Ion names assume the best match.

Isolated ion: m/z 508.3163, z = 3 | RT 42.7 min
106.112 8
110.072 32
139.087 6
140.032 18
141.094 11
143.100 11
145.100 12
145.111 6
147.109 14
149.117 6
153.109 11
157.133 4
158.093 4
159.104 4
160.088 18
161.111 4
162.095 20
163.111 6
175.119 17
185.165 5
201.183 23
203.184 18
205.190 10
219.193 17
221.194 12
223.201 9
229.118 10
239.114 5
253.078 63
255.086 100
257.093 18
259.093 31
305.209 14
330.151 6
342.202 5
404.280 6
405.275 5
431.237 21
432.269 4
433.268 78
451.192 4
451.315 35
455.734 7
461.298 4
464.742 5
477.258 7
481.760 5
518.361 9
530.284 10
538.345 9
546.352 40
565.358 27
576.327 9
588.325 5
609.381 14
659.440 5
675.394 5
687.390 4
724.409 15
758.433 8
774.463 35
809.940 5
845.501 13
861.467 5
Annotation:
- 451.315: y1
- 565.358: y2
- 433.268: b1
- 546.352: b2
- 659.440: b3
- 774.463: b4
- 845.501: b5
- 405.275: a1
- 518.361: a2
- 342.202: int. IID
- 305.209: whole tag
Proposed sequence: (itraq8)-QIIDAINK(itraq8), 0.99
Chemical formula: C54[13C]14H119N17[15N]2O19
Theoretical neutral mass: 1521.9340 Da
Error: -4.5 ppm
Explained intensity: 28%
Backbone bonds with an ion: 7 of 7
From protein: Collagen alpha-3(VI) chain (COL6A3, P12111)
Residues whose order the peaks leave open: none

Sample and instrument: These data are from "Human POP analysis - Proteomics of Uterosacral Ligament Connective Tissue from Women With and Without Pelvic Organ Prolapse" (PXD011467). Organism: Homo sapiens. Proteins were proteolysed with trypsin. Analysis was carried out on Q Exactive.